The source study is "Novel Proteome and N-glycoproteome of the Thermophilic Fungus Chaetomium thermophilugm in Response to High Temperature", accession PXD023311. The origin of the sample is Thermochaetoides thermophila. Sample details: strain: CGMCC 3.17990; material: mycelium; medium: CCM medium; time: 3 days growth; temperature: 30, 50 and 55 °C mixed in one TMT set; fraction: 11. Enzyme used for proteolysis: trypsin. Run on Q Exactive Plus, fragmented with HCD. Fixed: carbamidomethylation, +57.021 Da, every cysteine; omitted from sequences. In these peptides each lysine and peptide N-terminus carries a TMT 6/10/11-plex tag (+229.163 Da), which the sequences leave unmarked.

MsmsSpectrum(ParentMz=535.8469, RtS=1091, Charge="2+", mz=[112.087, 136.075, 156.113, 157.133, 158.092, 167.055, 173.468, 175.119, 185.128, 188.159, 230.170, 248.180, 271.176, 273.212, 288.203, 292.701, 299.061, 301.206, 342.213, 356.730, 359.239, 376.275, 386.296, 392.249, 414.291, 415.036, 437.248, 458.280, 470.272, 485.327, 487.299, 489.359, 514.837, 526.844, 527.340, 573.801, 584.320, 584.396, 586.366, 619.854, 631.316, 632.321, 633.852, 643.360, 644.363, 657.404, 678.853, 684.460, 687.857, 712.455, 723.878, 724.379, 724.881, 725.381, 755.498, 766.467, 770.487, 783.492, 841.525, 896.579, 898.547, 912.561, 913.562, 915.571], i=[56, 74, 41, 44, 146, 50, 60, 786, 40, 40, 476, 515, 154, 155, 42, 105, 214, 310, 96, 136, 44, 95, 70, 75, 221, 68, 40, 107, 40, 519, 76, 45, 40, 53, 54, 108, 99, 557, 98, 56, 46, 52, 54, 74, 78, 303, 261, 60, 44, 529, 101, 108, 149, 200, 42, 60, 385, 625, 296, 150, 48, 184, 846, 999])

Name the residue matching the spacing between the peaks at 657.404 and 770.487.
Observed 113.083, residue mass 113.084, matched to leucine or isoleucine (L/I).

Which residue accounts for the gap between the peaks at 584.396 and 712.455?
That is a gap of 128.059, so it matches glutamine (Q) (residue mass 128.059).

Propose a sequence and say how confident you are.
1. AIAVQALR, 0.99

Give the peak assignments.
{"imm R-NH3": 112.087, "internal-IA-CO": 157.133, "y1-NH3": 158.092, "y1": 175.119, "internal-IA": 185.128, "intact tag": 230.170, "y2-NH3": 271.176, "a1": 273.212, "y2": 288.203, "b1": 301.206, "y3-NH3": 342.213, "y3": 359.239, "a2": 386.296, "b2": 414.291, "y4-NH3": 470.272, "b3": 485.327, "y4": 487.299, "precursor-H2O(2+)": 526.844, "b4": 584.396, "y5": 586.366, "y6": 657.404, "a5": 684.460, "b5": 712.455, "a6": 755.498, "b6-NH3": 766.467, "y7": 770.487, "b6": 783.492, "b7": 896.579}

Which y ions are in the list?
y1, y2, y3, y4, y5, y6 and y7.

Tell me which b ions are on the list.
b1, b2, b3, b4, b5, b6 and b7.

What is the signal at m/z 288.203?
mz=288.203; ion=y2; description=the last 2 residues (LR), charge 1+